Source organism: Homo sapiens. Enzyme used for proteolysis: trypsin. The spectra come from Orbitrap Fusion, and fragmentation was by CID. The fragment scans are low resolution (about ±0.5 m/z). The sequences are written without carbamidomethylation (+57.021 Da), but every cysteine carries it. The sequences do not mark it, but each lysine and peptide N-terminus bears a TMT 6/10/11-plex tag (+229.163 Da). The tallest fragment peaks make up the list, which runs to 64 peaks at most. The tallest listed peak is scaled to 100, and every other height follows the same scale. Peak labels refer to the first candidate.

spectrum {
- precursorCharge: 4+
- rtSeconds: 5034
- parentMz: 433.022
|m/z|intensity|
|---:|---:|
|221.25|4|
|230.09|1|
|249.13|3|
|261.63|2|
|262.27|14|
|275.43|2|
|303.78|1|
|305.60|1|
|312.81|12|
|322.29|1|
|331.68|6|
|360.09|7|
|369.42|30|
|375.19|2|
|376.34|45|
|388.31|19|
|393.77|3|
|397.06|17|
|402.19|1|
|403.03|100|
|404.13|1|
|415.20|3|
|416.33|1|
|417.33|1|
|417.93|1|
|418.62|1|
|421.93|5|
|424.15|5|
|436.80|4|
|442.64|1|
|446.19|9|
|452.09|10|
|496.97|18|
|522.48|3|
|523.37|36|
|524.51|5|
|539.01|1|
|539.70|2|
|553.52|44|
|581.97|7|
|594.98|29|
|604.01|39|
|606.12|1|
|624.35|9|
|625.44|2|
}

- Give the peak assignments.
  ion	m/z
y2++	262.27
y3++	312.81
y4++ or b7+++	369.42
y1+	376.34
b8+++	403.03
b9+++	452.09
b6++	496.97
y2+	523.37
y2+ M+1	524.51
b7++	553.52
b8++	604.01
y3+	624.35
y3+ M+1	625.44

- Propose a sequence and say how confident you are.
  RRGFVFITFK 98%

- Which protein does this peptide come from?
  Heterogeneous nuclear ribonucleoprotein A/B (HNRNPAB, Q99729), residues 194 to 203.